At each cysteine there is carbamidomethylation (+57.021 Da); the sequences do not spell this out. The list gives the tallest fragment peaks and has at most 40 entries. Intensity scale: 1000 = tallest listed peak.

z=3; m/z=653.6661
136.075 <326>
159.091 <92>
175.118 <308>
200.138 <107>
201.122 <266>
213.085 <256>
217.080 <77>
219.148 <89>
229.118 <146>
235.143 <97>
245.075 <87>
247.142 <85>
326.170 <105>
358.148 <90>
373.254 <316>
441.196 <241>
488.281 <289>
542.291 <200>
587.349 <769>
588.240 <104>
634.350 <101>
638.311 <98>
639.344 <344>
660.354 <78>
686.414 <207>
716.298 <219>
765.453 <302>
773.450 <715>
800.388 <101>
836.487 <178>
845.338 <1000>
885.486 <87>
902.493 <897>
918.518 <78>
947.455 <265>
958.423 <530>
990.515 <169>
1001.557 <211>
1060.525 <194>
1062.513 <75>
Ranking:
1. GHYTEGAELVESVVDVVR - very high
Elemental formula: C85H135N23O30
Calculated mass: 1957.9745 Da
Error: +1.0 ppm
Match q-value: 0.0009
Precursor neutral mass: 1957.976 Da
Assignments: 136.075 -> imm. Y, 175.118 -> y1, 201.122 -> internal VE-CO, 217.080 -> internal ES, 229.118 -> internal VE, 358.148 -> b3, 373.254 -> y3, 488.281 -> y4, 587.349 -> y5, 588.240 -> b5, 686.414 -> y6, 716.298 -> b7, 773.450 -> y7, 845.338 -> b8, 902.493 -> y8, 958.423 -> b9, 1001.557 -> y9

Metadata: Sample: Mytilus edulis. Experimental condition: material: digestive gland mitochondria; extract: phosphoprotein enrichment; treatment: hypoxia-reoxygenation (10 min anoxia, 15 min reoxygenation). Digestion: trypsin. Data were collected on Q Exactive.